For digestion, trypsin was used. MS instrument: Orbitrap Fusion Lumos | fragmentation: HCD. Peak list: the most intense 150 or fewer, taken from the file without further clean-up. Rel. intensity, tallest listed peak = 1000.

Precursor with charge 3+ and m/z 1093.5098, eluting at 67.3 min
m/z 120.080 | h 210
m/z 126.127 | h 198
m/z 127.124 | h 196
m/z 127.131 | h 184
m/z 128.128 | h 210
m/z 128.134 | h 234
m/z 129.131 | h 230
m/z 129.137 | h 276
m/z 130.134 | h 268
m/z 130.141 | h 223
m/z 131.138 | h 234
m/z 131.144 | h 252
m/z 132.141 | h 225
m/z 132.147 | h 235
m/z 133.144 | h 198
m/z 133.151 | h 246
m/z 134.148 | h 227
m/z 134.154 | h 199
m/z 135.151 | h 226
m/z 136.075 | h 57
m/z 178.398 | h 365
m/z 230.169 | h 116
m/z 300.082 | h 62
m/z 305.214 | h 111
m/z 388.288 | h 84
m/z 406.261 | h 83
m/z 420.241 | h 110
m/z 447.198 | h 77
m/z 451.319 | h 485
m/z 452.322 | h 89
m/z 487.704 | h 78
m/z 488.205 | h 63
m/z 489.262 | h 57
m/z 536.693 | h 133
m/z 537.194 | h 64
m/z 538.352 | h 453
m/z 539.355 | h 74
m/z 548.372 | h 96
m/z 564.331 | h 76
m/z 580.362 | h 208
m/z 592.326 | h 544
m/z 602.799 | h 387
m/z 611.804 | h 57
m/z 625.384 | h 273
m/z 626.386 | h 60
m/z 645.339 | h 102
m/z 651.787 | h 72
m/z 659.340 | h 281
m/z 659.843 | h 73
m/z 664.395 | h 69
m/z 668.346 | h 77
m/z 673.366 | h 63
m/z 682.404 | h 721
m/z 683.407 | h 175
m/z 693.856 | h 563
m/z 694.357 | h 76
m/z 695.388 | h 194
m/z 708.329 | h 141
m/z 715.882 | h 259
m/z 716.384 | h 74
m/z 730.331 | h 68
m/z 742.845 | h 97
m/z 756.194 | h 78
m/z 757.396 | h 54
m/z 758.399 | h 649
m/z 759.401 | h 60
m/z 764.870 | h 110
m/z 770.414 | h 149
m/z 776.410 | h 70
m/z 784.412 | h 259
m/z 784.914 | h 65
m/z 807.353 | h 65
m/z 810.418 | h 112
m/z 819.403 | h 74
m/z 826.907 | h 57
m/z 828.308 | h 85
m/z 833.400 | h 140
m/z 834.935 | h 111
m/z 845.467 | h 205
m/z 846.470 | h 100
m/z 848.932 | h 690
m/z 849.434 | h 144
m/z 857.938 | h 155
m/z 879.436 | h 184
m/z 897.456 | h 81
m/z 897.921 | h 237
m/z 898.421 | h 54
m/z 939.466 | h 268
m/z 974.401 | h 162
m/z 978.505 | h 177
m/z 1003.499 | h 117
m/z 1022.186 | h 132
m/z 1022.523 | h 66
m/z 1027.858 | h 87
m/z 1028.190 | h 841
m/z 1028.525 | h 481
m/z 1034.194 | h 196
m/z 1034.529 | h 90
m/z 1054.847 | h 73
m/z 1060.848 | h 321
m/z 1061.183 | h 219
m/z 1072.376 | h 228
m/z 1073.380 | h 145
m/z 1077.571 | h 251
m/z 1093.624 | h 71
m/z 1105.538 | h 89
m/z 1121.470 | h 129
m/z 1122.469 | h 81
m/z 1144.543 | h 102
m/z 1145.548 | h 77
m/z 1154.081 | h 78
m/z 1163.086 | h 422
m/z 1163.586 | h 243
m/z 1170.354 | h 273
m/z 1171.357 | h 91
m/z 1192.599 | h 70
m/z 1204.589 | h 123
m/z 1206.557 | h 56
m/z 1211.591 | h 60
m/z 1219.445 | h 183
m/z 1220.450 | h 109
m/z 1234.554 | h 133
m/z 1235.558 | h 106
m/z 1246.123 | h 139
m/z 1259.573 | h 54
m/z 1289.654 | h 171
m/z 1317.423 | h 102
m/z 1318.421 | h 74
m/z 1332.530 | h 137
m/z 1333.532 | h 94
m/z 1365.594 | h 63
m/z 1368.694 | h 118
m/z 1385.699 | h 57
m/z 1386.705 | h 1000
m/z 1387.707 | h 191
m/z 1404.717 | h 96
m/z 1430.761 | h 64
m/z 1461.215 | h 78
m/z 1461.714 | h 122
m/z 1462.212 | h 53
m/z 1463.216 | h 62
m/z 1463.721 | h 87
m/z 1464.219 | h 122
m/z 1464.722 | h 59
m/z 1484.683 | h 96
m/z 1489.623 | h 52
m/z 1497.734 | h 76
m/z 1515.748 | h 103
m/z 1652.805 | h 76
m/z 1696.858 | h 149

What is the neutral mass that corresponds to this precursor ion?
M = (m/z − 1.00728) × 3 = 3277.508 Da.

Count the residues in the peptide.
Peptide length = 23 residues.

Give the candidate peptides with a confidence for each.
  (tmtpro)-TGEPS(ph)PPHDILHEPPDVVS(ph)DDEK(tmtpro), near certain

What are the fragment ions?
y10-H3PO4 (1386.705) | b13-H3PO4^2 (848.932) | b5-H3PO4 (758.399) | y10-H3PO4^2 (693.856) | b3 (592.326) | y1 (451.319) | y18-H3PO4^2 (1163.086) | b9-H3PO4^2 (602.799) | parent-H3PO4^3 (1060.848) | b10-H3PO4^2 (659.340) | reporter (129.137) | reporter (130.134) | b11-H3PO4^2 (715.882) | b12-H3PO4^2 (784.412) | reporter (131.144) | y7-H3PO4 (1077.571) | reporter (133.151) | y18-H3PO4^2 13C (1163.586) | b13^2 (897.921) | reporter (132.147) | reporter (128.134) | reporter (131.138) | reporter (129.131) | reporter (134.148) | reporter (135.151) | reporter (132.141) | reporter (130.141) | parent-H3PO4^3 13C (1061.183) | reporter (128.128) | y2 (580.362) | reporter (134.154) | reporter (126.127) | reporter (133.144) | reporter (127.124) | y3 (695.388) | y10-H3PO4 13C (1387.707) | reporter (127.131) | y5-H3PO4 (879.436) | y6-H3PO4 (978.505) | y9-H3PO4 (1289.654) | b13-H3PO4 (1696.858) | b13-H3PO4^2 13C (849.434) | b10^2 (708.329) | b12^2 (833.400) | b9-H3PO4 (1204.589) | b16-H3PO4^2 (1003.499) | y4 (810.418) | tag ion (305.214) | b11^2 (764.870) | y11-H3PO4 (1515.748) | y10^2 (742.845) | y10 (1484.683) | y1 13C (452.322) | b1 (406.261) | b14-H3PO4^2 (897.456) | int PPHD (447.198) | y12-H3PO4 (1652.805) | y10-H3PO4^2 13C (694.357) | a3 (564.331) | b11-H3PO4^2 13C (716.384) | b10-H3PO4^2 13C (659.843) | b9^2 (651.787) | y8-H3PO4 (1192.599) | b12-H3PO4^2 13C (784.914) | b11-H3PO4 (1430.761) | int PPHDIL (673.366) | b5-H3PO4 13C (759.401) | y12-H3PO4^2 (826.907) | b13^2 13C (898.421)

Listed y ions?
y1, y2, y3, y4 and y10.

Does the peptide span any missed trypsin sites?
It has none.

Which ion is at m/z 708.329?
Ion b10^2 is the peak at m/z 708.329: the first 10 residues (TGEPSPPHDI), charge 2+.

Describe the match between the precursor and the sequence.
The error is -0.1 ppm, given a calculated m/z of 1093.5099.